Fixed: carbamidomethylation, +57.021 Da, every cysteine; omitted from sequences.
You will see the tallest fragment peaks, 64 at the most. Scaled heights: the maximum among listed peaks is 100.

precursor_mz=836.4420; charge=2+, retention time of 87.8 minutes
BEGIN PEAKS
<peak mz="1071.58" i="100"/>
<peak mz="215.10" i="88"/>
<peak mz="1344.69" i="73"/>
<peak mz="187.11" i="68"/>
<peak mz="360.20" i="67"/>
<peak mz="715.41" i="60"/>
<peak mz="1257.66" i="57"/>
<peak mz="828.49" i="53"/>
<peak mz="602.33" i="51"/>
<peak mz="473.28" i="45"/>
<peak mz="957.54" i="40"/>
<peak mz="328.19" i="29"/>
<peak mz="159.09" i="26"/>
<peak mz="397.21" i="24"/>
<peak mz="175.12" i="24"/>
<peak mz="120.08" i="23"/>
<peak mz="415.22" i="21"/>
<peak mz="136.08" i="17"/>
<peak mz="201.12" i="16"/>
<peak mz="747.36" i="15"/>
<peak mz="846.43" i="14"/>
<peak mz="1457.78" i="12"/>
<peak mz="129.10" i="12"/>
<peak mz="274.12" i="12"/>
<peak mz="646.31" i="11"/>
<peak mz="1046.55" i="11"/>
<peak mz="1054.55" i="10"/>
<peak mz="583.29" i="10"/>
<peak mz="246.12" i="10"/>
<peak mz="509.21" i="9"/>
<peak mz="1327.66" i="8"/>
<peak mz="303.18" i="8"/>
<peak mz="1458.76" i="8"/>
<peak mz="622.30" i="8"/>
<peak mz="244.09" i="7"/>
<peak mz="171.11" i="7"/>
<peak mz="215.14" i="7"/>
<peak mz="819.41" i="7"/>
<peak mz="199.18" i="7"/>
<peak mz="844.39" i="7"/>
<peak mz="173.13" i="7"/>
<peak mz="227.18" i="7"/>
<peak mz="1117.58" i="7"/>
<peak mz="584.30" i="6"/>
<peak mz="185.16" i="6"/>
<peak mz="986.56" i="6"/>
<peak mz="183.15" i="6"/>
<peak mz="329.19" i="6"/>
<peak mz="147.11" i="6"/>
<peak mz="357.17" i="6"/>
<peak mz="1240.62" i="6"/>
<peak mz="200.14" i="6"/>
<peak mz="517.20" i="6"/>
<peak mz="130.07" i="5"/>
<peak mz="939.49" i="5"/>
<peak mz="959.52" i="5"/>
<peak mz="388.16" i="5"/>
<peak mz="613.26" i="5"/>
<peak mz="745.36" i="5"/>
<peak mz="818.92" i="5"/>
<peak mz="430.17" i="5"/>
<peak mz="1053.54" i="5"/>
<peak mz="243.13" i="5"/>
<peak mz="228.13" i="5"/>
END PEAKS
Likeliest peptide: DVLSWNELLEIGQR
Certainty: 0.99
Calculated mass: 1670.8628 Da; Explained intensity: 81%; Backbone bonds with an ion: 12 of 13; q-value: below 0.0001; Source protein: long-chain-fatty-acid--CoA ligase (100122465, A0A7M7H974); Location: 241-254; Organism: Nasonia vitripennis; Order taken from the database: D1-V2
Ion assignments:
BEGIN PEAKS
<peak mz="1071.58" i="100"/> = y9
<peak mz="215.10" i="88"/> = b2
<peak mz="1344.69" i="73"/> = y11
<peak mz="187.11" i="68"/> = a2
<peak mz="360.20" i="67"/> = y3
<peak mz="715.41" i="60"/> = y6
<peak mz="1257.66" i="57"/> = y10
<peak mz="828.49" i="53"/> = y7
<peak mz="602.33" i="51"/> = y5
<peak mz="473.28" i="45"/> = y4
<peak mz="957.54" i="40"/> = y8
<peak mz="328.19" i="29"/> = b3
<peak mz="159.09" i="26"/> = immonium W
<peak mz="397.21" i="24"/> = b4-H2O
<peak mz="175.12" i="24"/> = y1
<peak mz="120.08" i="23"/> = unknown
<peak mz="415.22" i="21"/> = b4
<peak mz="136.08" i="17"/> = unknown
<peak mz="201.12" i="16"/> = int LS
<peak mz="747.36" i="15"/> = unknown
<peak mz="846.43" i="14"/> = unknown
<peak mz="1457.78" i="12"/> = y12
<peak mz="129.10" i="12"/> = unknown
<peak mz="274.12" i="12"/> = int SW
<peak mz="646.31" i="11"/> = unknown
<peak mz="1046.55" i="11"/> = unknown
<peak mz="1054.55" i="10"/> = y9-NH3
<peak mz="583.29" i="10"/> = b5-H2O
<peak mz="246.12" i="10"/> = int SW-CO
<peak mz="509.21" i="9"/> = unknown
<peak mz="1327.66" i="8"/> = y11-NH3
<peak mz="303.18" i="8"/> = y2
<peak mz="1458.76" i="8"/> = unknown
<peak mz="622.30" i="8"/> = unknown
<peak mz="244.09" i="7"/> = int NE
<peak mz="171.11" i="7"/> = int IG
<peak mz="215.14" i="7"/> = int EL-CO
<peak mz="819.41" i="7"/> = unknown
<peak mz="199.18" i="7"/> = int LL-CO
<peak mz="844.39" i="7"/> = b7
<peak mz="173.13" i="7"/> = int LS-CO
<peak mz="227.18" i="7"/> = int LL
<peak mz="1117.58" i="7"/> = unknown
<peak mz="584.30" i="6"/> = unknown
<peak mz="185.16" i="6"/> = unknown
<peak mz="986.56" i="6"/> = unknown
<peak mz="183.15" i="6"/> = unknown
<peak mz="329.19" i="6"/> = unknown
<peak mz="147.11" i="6"/> = unknown
<peak mz="357.17" i="6"/> = int NEL
<peak mz="1240.62" i="6"/> = y10-NH3
<peak mz="200.14" i="6"/> = unknown
<peak mz="517.20" i="6"/> = int SWNE
<peak mz="130.07" i="5"/> = unknown
<peak mz="939.49" i="5"/> = unknown
<peak mz="959.52" i="5"/> = unknown
<peak mz="388.16" i="5"/> = int SWN
<peak mz="613.26" i="5"/> = unknown
<peak mz="745.36" i="5"/> = unknown
<peak mz="818.92" i="5"/> = unknown
<peak mz="430.17" i="5"/> = int WNE
<peak mz="1053.54" i="5"/> = unknown
<peak mz="243.13" i="5"/> = int EL
<peak mz="228.13" i="5"/> = unknown
END PEAKS

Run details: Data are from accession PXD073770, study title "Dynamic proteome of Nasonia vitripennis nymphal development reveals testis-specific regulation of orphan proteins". This one is from Nasonia vitripennis. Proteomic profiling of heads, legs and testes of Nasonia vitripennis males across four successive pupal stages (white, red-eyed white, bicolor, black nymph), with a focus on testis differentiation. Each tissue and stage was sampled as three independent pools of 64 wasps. Proteolysis: trypsin. Data acquired on Q Exactive HF.